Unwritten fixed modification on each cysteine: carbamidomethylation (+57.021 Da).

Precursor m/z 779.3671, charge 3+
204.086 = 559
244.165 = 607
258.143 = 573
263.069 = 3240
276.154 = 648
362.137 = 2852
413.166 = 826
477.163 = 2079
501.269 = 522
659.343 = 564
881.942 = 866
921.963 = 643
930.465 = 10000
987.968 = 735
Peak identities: 276.154 -> y(2), 881.942 -> y(16)^2+, 930.465 -> y(17)^2+, 987.968 -> y(18)^2+, 263.069 -> b(2), 362.137 -> b(3), 477.163 -> b(4), 258.143 -> y(2)-18, 501.269 -> y(4)-18, 413.166 -> b(4)-64
Rank 1: M[Oxidation]DVDPPTASESKDTVEVKDEK
Confidence in the match: high
Other candidates: none
Modifications: oxidation on M1; Monoisotopic mass: 2335.0737 Da; Share of listed intensity explained: 90%; Backbone bonds with an ion: 5 of 20; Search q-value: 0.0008; Species: Nasonia vitripennis; Observed mass: 2335.079 Da; Order not fixed by the main ion series: M1-D2, P6-D19, E20-K21

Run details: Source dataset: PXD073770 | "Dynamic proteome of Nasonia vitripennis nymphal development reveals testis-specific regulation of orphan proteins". Sample from Nasonia vitripennis. The proteins underwent trypsin digestion. Instrument: Q Exactive HF.